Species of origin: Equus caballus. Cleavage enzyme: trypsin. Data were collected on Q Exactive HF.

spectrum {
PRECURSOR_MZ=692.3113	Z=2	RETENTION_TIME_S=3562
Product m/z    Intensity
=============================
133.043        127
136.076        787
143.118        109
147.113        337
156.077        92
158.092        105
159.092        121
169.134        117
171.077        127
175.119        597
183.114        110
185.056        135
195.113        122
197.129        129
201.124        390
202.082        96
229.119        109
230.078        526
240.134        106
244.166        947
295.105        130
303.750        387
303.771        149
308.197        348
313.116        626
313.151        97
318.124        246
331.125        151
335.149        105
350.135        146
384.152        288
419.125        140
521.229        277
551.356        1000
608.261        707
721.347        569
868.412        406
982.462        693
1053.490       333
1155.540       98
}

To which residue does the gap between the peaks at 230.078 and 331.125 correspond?
The gap amounts to 101.047; the matching residue is threonine (T) at residue mass 101.048.

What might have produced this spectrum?
DNTANFLSWC[Carbamidomethyl]R
Certainty: 0.99

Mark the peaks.
- 608.261: y_4
- 982.462: y_7
- 313.116: b_3-18
- 175.119: y_1
- 721.347: y_5
- 230.078: b_2
- 868.412: y_6
- 201.124: internal LS
- 1053.490: y_8
- 384.152: b_4-18
- 521.229: y_3
- 318.124: y_2-17
- 331.125: b_3
- 133.043: imm. C(cam)
- 159.092: imm. W
- 183.114: internal LS-18
- 158.092: y_1-17
- 335.149: y_2
- 202.082: a_2

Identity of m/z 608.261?
You are looking at y_4 at m/z 608.261, which corresponds to the last 4 residues (SWCR), charge 1+.

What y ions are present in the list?
y1, y2, y3, y4, y5, y6, y7 and y8.

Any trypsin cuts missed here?
There are none.